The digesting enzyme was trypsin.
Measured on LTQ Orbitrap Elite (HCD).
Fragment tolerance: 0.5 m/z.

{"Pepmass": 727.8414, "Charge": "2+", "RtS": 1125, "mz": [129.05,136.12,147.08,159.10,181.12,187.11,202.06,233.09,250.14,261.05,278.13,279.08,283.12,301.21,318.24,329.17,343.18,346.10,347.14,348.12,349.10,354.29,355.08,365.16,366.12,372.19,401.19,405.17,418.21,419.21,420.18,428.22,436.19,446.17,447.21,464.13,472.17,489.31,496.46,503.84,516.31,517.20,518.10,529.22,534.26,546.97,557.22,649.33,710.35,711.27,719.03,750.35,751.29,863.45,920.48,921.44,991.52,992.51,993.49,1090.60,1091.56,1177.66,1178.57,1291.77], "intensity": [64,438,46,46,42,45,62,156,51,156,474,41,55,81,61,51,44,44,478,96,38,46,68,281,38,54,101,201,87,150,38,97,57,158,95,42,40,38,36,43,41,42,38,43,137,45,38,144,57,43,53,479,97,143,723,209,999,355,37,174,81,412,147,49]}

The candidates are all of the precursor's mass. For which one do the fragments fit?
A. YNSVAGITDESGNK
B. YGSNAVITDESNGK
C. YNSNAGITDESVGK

A - YNSVAGITDESGNK. Count the b and y ions that match: 17 for A, 10 for B and 6 for C.

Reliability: 0.99
Peaks accounted for: y1-H2O = 129.05, y1 = 147.08, a2 = 250.14, b2-NH3 or y2 = 261.05, b2 = 278.13, y3-NH3 = 301.21, y3 = 318.24, b3-H2O = 347.14, b3 = 365.16, b3 M+1 = 366.12, y4 = 405.17, a4 = 436.19, b4-H2O = 446.17, b4 = 464.13, y10²⁺ = 496.46, y5-H2O = 516.31, y5 = 534.26, y6 = 649.33, precursor-H2O²⁺ = 719.03, y7 = 750.35, y7 M+1 = 751.29, y8 = 863.45, y9 = 920.48, y10 = 991.52, y10 M+1 = 992.51, y11 = 1090.60, y11 M+1 = 1091.56, y12 = 1177.66, y12 M+1 = 1178.57